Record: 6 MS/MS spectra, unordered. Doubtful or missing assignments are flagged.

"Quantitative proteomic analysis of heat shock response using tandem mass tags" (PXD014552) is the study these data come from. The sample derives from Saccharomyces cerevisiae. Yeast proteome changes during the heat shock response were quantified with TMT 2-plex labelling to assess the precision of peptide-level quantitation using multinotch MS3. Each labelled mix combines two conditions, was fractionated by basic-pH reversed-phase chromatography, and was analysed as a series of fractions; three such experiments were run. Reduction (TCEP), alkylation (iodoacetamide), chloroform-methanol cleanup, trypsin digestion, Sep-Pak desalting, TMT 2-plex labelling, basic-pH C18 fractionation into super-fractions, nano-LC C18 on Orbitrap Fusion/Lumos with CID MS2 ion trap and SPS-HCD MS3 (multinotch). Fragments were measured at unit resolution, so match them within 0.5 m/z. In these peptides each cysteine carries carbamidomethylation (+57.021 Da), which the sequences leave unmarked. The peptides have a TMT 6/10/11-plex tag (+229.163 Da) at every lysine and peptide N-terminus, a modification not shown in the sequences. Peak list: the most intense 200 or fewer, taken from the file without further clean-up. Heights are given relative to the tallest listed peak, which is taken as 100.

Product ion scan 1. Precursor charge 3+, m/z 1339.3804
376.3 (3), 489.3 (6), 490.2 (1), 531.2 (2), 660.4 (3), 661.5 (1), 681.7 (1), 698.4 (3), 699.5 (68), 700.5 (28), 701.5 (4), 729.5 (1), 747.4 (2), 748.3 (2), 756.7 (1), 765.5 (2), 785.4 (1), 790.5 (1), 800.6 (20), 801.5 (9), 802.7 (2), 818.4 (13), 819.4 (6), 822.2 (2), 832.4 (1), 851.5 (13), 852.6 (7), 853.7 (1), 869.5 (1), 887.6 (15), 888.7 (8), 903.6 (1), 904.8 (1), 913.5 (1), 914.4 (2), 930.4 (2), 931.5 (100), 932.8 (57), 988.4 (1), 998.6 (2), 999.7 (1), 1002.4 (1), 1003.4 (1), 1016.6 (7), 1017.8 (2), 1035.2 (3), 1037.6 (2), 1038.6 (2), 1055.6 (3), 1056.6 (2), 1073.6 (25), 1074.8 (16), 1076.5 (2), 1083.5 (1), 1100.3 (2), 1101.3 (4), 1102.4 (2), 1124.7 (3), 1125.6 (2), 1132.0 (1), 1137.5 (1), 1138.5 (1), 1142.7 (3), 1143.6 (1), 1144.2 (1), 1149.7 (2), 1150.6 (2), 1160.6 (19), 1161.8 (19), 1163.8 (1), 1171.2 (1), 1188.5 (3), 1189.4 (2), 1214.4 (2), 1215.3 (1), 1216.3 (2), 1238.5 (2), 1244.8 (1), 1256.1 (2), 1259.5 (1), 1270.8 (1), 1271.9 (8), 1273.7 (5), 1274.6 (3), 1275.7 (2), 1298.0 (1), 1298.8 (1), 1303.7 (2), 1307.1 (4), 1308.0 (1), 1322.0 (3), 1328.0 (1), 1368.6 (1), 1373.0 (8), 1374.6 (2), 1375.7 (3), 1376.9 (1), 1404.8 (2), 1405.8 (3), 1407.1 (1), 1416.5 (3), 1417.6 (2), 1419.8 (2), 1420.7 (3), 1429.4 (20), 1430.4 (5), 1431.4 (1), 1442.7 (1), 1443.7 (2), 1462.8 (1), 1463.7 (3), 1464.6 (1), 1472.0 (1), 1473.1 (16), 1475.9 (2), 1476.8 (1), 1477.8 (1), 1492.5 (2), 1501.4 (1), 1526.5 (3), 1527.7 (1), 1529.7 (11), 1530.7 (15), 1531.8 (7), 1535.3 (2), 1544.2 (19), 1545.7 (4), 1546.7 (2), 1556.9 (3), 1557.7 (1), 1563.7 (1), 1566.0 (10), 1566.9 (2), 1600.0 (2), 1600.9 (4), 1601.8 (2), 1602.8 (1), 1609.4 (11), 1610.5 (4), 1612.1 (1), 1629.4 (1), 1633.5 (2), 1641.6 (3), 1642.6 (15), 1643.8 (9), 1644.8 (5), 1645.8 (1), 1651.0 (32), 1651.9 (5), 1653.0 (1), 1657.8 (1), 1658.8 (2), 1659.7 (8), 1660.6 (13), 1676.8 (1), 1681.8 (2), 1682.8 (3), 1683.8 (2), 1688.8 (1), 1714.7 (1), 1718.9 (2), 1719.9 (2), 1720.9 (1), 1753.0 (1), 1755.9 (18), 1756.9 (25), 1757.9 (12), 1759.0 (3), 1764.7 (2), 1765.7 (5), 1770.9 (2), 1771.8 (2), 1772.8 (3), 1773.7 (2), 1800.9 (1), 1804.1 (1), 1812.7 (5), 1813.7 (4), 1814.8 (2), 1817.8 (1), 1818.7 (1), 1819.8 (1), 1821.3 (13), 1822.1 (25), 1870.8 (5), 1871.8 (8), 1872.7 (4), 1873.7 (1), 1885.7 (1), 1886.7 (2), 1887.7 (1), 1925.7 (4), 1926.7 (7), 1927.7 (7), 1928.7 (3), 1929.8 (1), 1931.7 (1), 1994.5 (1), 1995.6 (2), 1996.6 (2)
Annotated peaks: 376.3 y1; 489.3 y2; 699.5 y4; 800.6 y5; 887.6 y6; 1016.6 y7; 1073.6 y8; 1160.6 y9; 1273.7 y10; 1475.9 y12; 1718.9 y14; 660.4 b4; 747.4 b5; 818.4 b6; 931.5 b7; 1188.5 b9; 1529.7 b12; 1755.9 b14; 1659.7 b30^2; 1821.3 b33^2; 1055.6 y8-H2O; 1142.7 y9-H2O; 1405.8 y25-H2O^2; 490.2 y2 iso1; 661.5 b4 iso1; 700.5 y4 iso1; 801.5 y5 iso1; 819.4 b6 iso1; 888.7 y6 iso1; 1017.8 y7 iso1; 1143.6 y9-H2O iso1; 1189.4 b9 iso1; 1274.6 y10 iso1; 1476.8 y12 iso1; 1719.9 y14 iso1
Assignment: TAEESAIPCDLILLDGSAIVNEAMLSGESTPLLK
Confidence: confident
Alternative assignments: n/a
Modified residues: only the fixed ones
Chemical formula: C169[13C]8H297N39[15N]2O59S2
Theoretical neutral mass: 4015.1151 Da
Protein match: Endoplasmic reticulum transmembrane helix translocase (SPF1, P39986)
Protein's organism: Saccharomyces cerevisiae

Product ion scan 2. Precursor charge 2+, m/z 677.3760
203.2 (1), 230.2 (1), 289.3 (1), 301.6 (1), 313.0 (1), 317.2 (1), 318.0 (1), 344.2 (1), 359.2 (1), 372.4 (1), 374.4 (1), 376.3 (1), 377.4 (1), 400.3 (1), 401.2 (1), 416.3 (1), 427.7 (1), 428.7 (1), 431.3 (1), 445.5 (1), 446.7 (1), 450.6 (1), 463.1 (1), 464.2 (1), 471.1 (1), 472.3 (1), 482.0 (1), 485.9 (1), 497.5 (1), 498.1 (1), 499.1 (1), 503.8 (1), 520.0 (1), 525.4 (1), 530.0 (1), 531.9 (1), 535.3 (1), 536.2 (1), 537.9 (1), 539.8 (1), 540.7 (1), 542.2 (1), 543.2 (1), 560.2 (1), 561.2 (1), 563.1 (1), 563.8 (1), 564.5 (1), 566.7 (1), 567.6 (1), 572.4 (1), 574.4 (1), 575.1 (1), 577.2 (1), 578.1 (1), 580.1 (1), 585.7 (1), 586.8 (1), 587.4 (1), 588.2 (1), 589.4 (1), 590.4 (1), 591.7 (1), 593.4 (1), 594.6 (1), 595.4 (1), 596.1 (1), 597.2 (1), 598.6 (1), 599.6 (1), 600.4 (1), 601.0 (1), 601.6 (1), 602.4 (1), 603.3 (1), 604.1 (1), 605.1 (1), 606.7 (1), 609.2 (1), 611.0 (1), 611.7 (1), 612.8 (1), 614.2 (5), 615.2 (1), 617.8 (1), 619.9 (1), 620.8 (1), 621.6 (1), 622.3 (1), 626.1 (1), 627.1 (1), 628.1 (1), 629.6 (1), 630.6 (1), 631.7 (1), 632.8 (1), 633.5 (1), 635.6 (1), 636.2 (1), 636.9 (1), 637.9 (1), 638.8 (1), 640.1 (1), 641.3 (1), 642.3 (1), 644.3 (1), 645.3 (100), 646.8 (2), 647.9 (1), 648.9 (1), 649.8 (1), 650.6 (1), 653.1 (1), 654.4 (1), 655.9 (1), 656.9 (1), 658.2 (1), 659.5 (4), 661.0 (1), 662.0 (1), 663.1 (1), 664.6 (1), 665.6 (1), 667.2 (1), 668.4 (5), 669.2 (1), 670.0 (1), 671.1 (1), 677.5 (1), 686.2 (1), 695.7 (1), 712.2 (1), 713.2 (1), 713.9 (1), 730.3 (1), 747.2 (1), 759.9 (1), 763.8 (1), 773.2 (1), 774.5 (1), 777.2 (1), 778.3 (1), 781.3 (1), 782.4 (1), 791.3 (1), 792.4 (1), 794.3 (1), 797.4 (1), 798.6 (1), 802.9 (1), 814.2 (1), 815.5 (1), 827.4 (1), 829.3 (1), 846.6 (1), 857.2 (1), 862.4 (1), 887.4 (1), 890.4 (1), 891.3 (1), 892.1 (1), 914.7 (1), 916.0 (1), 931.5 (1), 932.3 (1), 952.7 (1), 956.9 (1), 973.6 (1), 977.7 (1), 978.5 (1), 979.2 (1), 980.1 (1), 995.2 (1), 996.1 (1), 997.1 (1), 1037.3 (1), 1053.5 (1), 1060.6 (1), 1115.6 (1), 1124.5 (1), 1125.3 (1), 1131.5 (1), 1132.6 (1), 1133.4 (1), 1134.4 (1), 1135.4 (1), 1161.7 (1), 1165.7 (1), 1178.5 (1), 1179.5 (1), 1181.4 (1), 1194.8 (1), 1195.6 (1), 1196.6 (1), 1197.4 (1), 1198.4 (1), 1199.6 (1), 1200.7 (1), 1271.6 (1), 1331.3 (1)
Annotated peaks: none made
Assignment: no reliable match

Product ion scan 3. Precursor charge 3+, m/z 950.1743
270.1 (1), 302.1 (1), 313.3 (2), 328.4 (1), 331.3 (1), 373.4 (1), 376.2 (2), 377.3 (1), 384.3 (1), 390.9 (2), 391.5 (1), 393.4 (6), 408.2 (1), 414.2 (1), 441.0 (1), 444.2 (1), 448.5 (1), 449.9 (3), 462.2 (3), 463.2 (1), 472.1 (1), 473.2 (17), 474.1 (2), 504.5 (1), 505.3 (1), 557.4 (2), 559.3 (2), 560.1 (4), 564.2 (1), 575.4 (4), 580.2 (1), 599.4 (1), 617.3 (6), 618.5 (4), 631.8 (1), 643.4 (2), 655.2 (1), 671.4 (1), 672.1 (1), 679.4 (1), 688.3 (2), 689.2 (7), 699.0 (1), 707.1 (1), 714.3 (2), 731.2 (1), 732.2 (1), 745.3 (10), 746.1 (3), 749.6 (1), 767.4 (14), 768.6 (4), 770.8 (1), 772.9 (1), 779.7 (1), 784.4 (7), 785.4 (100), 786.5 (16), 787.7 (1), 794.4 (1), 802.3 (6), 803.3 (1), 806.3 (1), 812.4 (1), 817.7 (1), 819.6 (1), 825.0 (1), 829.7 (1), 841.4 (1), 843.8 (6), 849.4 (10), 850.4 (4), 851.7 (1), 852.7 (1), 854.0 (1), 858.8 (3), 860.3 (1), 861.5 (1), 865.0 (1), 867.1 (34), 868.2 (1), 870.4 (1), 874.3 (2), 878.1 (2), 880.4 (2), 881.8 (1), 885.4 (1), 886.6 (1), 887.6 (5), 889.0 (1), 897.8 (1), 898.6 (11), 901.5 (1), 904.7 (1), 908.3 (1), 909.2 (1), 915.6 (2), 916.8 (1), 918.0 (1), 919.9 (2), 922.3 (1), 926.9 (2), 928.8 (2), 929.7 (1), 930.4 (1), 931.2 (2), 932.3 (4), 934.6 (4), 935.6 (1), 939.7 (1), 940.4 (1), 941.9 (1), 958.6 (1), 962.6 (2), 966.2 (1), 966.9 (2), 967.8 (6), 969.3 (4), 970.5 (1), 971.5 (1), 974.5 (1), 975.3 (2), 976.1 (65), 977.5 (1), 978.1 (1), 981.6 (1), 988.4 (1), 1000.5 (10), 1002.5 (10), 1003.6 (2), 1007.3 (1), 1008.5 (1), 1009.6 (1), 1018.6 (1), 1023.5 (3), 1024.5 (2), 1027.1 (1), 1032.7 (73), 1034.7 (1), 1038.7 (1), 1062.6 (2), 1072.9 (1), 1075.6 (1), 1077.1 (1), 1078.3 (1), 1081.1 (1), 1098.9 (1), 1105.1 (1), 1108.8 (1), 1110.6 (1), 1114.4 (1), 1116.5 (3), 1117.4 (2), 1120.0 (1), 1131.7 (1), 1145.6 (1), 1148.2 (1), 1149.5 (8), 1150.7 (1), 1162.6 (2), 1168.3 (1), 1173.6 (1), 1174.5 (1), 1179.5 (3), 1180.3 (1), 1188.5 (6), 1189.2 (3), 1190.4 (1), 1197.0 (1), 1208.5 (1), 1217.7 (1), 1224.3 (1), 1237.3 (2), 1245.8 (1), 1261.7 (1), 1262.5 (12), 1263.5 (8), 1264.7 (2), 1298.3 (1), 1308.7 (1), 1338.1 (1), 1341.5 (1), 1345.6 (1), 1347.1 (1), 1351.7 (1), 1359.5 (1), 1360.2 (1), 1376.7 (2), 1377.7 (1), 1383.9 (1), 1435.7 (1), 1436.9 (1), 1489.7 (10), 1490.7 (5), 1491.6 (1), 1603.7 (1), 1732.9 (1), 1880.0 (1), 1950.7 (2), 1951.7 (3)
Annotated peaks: 376.2 y1; 473.2 y2; 617.3 y4; 785.4 y6; 393.4 y6^2; 898.6 y7; 449.9 y7^2; 714.3 b5; 1002.5 b8; 1149.5 b9; 1262.5 b10; 1376.7 b11; 1489.7 b12; 745.3 b12^2; 802.3 b13^2; 867.1 b14^2; 976.1 b16^2; 1032.7 b17^2; 1188.5 b21^2; 767.4 y6-H2O; 880.4 y7-H2O; 1023.5 b17-H2O^2; 1179.5 b21-H2O^2; 377.3 y1 iso1; 474.1 y2 iso1; 768.6 y6-H2O iso1; 786.5 y6 iso1; 1003.6 b8 iso1; 1263.5 b10 iso1; 1377.7 b11 iso1; 1490.7 b12 iso1
Assignment: ALDNACGAFININEFALPAGSPK
Confidence: confident
Alternative assignments: n/a
Modified residues: only the fixed ones
Chemical formula: C122[13C]8H204N30[15N]2O37S
Theoretical neutral mass: 2847.4995 Da
Protein match: Cell division control protein 53 (CDC53, Q12018)
Protein's organism: Saccharomyces cerevisiae

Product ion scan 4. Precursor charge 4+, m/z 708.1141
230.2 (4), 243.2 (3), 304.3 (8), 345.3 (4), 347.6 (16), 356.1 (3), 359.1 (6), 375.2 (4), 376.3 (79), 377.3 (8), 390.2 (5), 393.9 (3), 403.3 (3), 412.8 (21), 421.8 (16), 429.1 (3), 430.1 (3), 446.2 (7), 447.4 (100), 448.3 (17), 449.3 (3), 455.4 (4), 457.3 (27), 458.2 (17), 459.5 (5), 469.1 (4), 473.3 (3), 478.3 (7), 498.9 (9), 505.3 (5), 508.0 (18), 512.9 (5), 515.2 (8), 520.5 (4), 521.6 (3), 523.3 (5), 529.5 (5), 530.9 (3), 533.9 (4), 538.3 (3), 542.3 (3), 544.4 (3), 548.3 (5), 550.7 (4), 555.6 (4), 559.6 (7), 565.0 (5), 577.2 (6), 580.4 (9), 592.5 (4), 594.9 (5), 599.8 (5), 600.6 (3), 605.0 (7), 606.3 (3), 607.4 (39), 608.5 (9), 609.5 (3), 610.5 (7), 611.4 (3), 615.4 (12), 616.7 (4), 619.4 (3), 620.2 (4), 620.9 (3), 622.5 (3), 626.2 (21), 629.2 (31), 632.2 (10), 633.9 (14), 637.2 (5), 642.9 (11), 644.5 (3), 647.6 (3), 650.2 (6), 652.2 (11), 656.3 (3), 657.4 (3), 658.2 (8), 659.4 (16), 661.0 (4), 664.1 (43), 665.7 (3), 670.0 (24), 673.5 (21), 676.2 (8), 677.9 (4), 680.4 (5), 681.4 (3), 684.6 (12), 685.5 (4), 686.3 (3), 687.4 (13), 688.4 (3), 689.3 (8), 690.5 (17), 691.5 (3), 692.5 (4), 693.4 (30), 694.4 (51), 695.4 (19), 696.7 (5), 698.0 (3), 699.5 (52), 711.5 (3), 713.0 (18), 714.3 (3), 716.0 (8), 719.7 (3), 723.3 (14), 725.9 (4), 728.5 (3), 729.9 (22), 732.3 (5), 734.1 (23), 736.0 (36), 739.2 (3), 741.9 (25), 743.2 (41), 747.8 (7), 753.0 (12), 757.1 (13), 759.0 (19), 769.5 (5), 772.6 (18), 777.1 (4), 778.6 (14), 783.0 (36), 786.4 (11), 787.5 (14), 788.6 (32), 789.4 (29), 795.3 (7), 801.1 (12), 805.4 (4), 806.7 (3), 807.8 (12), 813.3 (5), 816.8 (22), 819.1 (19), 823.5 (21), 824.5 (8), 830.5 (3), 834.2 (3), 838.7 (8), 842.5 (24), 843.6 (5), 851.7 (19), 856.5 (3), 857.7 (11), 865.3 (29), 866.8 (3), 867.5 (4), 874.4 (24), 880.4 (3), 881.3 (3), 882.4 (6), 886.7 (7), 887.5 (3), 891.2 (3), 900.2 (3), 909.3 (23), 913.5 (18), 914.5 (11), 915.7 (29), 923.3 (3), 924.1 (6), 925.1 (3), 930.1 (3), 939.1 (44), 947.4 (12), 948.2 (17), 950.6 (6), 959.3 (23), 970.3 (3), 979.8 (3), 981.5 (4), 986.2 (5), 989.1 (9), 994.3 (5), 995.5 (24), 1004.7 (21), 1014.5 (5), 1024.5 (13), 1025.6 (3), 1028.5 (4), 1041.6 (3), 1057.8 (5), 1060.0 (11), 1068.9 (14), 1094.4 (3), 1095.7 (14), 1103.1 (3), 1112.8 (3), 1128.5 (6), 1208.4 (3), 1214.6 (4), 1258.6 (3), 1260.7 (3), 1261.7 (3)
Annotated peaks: 376.3 y1; 447.4 y2; 607.4 y3; 694.4 y4; 823.5 y5; 673.5 y9^2; 723.3 y10^2; 787.5 y11^2; 851.7 y12^2; 959.3 y14^2; 345.3 b1; 842.5 b6; 913.5 b7; 1014.5 b8; 1128.5 b9; 629.2 b10^2; 693.4 b11^2; 743.2 b12^2; 947.4 b15^2; 377.3 y1 iso1; 448.3 y2 iso1; 608.5 y3 iso1; 695.4 y4 iso1; 824.5 y5 iso1; 843.6 b6 iso1; 914.5 b7 iso1
Assignment: DLPSSIATNQEVFDFLESCAK
Confidence: confident
Alternative assignments: n/a
Modified residues: only the fixed ones
Chemical formula: C119[13C]8H199N27[15N]2O41S
Theoretical neutral mass: 2828.4308 Da
Protein match: Homocitrate dehydratase, mitochondrial (ACO2, P39533)
Protein's organism: Saccharomyces cerevisiae

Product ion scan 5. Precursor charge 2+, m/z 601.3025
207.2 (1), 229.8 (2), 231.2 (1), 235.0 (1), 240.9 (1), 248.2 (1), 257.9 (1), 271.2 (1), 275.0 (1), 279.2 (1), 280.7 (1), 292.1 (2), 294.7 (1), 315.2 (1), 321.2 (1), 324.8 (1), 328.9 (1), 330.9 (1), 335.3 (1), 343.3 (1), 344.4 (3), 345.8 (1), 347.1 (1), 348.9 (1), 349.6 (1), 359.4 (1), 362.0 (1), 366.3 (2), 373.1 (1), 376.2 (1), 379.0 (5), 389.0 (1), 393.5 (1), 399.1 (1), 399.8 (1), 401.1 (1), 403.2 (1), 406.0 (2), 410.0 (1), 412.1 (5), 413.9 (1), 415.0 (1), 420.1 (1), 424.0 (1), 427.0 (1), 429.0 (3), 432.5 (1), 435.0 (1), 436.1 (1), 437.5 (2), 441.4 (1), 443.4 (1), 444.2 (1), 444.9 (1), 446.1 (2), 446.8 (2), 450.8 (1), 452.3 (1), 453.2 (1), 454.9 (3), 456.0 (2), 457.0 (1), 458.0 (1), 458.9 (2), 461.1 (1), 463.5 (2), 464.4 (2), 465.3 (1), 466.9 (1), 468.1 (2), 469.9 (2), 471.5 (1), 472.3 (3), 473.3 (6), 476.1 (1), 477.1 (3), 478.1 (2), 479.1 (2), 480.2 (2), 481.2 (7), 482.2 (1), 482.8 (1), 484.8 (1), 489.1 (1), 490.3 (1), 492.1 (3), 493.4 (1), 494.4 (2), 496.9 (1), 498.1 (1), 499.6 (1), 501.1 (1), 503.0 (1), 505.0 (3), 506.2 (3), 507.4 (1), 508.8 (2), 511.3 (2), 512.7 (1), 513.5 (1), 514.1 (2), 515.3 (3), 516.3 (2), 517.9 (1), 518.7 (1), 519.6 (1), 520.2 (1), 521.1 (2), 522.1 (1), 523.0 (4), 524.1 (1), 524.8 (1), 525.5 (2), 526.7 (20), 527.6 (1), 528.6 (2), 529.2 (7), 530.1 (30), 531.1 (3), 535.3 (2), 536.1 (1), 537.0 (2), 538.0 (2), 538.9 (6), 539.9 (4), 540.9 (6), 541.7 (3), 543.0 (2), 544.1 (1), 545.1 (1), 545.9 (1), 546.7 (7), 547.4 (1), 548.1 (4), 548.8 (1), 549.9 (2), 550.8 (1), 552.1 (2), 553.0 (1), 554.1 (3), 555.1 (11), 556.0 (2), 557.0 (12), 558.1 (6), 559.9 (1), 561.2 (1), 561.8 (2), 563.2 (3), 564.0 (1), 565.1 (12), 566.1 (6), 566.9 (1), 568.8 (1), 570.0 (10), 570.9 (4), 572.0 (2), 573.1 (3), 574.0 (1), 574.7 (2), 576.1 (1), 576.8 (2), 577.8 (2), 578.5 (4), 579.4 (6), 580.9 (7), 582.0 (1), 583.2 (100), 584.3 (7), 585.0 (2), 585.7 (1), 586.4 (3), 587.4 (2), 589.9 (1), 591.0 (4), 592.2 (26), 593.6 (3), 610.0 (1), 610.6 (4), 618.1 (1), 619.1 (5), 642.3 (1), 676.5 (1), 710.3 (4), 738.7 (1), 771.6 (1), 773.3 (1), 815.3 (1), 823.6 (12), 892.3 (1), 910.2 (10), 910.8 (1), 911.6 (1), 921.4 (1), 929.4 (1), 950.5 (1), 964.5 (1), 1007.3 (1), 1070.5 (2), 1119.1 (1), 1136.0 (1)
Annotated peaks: none made
Assignment: no confident match

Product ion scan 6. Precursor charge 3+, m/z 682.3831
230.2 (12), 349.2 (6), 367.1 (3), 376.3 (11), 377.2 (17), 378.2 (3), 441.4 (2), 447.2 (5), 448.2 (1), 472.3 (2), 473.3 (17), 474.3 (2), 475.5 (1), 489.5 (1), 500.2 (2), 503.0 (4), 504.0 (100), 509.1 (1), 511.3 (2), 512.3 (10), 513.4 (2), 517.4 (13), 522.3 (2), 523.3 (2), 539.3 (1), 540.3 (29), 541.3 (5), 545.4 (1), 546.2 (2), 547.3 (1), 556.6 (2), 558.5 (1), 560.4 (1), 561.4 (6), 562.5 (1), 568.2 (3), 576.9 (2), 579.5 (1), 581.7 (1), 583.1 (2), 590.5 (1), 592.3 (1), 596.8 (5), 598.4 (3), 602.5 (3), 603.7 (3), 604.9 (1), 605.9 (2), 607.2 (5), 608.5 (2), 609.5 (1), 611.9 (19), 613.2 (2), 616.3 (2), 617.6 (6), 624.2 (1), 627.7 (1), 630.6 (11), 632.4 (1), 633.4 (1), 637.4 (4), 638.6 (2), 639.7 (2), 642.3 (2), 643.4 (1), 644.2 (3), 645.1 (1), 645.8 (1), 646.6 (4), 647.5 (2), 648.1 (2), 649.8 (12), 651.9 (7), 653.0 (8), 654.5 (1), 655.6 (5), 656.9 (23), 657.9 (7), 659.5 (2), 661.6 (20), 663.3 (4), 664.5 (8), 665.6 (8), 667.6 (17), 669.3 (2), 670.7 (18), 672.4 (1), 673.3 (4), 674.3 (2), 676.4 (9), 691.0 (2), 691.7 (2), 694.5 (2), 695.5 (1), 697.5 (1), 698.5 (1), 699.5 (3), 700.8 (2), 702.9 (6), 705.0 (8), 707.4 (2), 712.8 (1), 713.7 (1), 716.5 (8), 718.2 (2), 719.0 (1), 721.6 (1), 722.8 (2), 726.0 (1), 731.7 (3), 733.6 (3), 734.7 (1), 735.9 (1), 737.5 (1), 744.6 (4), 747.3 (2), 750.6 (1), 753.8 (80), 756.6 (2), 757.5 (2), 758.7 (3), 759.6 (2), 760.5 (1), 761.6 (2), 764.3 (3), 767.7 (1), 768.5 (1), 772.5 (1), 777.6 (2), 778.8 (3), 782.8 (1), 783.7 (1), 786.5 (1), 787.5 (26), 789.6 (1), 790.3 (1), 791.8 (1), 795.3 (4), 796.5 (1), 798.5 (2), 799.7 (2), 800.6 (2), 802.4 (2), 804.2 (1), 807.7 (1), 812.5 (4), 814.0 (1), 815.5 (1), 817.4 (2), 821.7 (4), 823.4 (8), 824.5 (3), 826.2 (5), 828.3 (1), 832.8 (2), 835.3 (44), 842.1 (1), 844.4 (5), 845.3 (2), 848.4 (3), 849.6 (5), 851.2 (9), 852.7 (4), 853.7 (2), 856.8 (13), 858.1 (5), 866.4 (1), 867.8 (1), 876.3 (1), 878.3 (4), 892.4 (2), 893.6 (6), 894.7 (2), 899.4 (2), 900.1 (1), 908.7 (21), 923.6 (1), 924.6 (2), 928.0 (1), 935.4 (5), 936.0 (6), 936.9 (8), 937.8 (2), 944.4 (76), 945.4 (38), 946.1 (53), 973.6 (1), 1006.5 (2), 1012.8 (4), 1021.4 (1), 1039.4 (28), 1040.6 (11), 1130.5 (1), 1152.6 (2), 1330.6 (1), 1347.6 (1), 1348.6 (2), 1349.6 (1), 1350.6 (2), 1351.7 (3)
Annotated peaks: 376.3 y1; 733.6 y2; 893.6 y3; 1006.5 y4; 504.0 y4^2; 561.4 y5^2; 611.9 y6^2; 1351.7 y7; 705.0 y8^2; 753.8 y9^2; 377.2 b1; 540.3 b2; 637.4 b3; 694.5 b4; 823.4 b5; 1039.4 b7; 656.9 b9^2; 716.5 y2-NH3; 667.6 y7-H2O^2; 522.3 b2-H2O; 349.2 a1; 512.3 a2; 676.4 y7^2 or b4-H2O; 835.3 y10^2 or b10^2; 378.2 b1 iso1; 541.3 b2 iso1; 638.6 b3 iso1; 695.5 b4 iso1; 734.7 y2 iso1; 824.5 b5 iso1; 894.7 y3 iso1; 1040.6 b7 iso1
Assignment: FYPGETDICKK
Confidence: confident
Alternative assignments: n/a
Modified residues: only the fixed ones
Chemical formula: C85[13C]12H152N17[15N]3O25S
Theoretical neutral mass: 2044.1272 Da
Protein match: Mitochondrial chaperone BCS1 (BCS1, P32839)
Protein's organism: Saccharomyces cerevisiae